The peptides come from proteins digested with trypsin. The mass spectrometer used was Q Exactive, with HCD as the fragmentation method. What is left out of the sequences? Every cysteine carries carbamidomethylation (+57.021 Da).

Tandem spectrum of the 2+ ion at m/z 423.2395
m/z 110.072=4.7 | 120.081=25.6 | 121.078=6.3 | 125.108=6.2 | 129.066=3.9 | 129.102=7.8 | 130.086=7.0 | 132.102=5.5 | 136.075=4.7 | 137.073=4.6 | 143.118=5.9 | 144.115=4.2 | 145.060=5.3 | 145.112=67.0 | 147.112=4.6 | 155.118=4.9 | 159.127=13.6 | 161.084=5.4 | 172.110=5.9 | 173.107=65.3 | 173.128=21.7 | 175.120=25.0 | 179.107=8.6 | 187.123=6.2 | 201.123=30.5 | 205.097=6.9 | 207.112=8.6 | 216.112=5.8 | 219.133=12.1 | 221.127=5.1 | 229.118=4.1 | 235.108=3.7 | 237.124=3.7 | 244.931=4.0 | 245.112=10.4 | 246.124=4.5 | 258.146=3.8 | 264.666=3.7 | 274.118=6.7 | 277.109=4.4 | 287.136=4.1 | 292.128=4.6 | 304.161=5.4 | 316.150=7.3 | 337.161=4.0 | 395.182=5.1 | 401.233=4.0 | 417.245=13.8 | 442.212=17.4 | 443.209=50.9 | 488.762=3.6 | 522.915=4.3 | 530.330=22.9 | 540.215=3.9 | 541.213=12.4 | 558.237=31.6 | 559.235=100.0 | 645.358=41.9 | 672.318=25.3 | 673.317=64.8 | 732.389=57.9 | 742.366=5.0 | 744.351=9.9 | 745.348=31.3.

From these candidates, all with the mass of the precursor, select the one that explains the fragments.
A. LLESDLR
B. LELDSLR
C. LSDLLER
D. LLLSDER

C, peptide LSDLLER. A count of matched b and y ions gives 2 for A, 2 for B, 8 for C and 3 for D.

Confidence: confident
Peaks accounted for: 175.120 is y1, 304.161 is y2, 417.245 is y3, 530.330 is y4, 645.358 is y5, 732.389 is y6, 201.123 is b2, 316.150 is b3, 287.136 is y2-NH3, 173.128 is a2